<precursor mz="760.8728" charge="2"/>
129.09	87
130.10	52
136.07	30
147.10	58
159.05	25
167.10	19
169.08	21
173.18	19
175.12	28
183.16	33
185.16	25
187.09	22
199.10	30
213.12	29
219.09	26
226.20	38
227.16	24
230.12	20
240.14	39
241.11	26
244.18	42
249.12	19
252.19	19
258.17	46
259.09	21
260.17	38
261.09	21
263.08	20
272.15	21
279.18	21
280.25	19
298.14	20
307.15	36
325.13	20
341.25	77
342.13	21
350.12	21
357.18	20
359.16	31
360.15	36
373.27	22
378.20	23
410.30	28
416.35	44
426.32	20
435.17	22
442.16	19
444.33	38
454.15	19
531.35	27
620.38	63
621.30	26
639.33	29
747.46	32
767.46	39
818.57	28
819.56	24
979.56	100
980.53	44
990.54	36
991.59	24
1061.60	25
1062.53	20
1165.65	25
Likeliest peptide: KPPSLPFDPVS[Phospho]EK - 0.75; alternatively KPPS[Phospho]LPFDPVSEK - 0.20
These differ only in where the modification sits.
Peak assignments under the best match: 147.10 y1, 639.33 y5, 226.20 b2, 410.30 b4, 620.38 b6, 767.46 b7, 979.56 b9, 129.09 y1-H2O, 258.17 y2-H2O, 444.33 y4-H3PO4, 1061.60 b10-NH3, 980.53 b9 isotope, 1062.53 b10-NH3 isotope

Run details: The sample originates from Mus musculus. Note that the instrument was Orbitrap Fusion Lumos. Expect fragment mass errors of up to 0.5 m/z.